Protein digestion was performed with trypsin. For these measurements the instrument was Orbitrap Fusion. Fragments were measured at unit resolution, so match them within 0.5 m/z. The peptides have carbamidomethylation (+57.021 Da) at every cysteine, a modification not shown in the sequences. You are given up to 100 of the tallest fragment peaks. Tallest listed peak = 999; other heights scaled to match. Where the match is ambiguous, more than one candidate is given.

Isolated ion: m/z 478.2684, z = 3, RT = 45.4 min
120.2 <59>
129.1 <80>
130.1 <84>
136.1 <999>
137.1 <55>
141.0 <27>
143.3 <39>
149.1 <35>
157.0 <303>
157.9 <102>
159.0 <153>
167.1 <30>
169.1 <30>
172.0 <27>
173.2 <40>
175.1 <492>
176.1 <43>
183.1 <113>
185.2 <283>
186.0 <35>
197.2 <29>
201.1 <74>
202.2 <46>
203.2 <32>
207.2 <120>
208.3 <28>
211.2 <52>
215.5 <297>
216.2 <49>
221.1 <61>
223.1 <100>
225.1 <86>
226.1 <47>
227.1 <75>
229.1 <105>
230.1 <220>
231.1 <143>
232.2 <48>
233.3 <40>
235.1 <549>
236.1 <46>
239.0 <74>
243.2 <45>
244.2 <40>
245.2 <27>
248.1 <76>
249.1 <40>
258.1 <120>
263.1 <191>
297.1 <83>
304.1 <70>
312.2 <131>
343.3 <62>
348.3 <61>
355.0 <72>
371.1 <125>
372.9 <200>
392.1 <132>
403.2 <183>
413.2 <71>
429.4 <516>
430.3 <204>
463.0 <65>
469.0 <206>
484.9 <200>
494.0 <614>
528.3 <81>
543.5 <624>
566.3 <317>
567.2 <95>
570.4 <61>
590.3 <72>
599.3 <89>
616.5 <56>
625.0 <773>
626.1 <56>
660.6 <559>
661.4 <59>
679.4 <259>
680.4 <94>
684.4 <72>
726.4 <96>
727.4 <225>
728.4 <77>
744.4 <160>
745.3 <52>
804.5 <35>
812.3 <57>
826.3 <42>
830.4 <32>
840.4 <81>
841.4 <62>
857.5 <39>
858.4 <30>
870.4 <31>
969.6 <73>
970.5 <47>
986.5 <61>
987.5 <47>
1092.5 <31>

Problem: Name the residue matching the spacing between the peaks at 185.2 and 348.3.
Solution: The gap amounts to 163.1; the matching residue is tyrosine (Y) at residue mass 163.1.

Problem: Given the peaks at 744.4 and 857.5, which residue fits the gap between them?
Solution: Observed 113.1, residue mass 113.1, matched to leucine or isoleucine (L/I).

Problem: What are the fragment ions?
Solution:
175.1 → y1 +R
230.1 → y6 3+
744.4 → y7 +G
372.9 → y7 2+
857.5 → y8 +I
429.4 → y8 2+
986.5 → y9 +E
494.0 → y9 2+
543.5 → y10 2+ +V
625.0 → y11 2+ +Y
660.6 → y12 2+ +A
185.2 → b2 +IA
348.3 → b3 +Y
528.3 → y4-NH3
599.3 → y5-NH3
727.4 → y7-NH3
484.9 → y9-H2O 2+
167.1 → b2-H2O
157.0 → a2 or y1-H2O
136.1 → Y immonium
745.3 → y7 13C
987.5 → y9 13C

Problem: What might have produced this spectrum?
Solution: {"IAYVEIGAADVRR": "99%"}

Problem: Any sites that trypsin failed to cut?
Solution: 1, on the C-terminal side of R12.

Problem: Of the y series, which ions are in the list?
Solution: y1, y6, y7, y8, y9, y10, y11 and y12.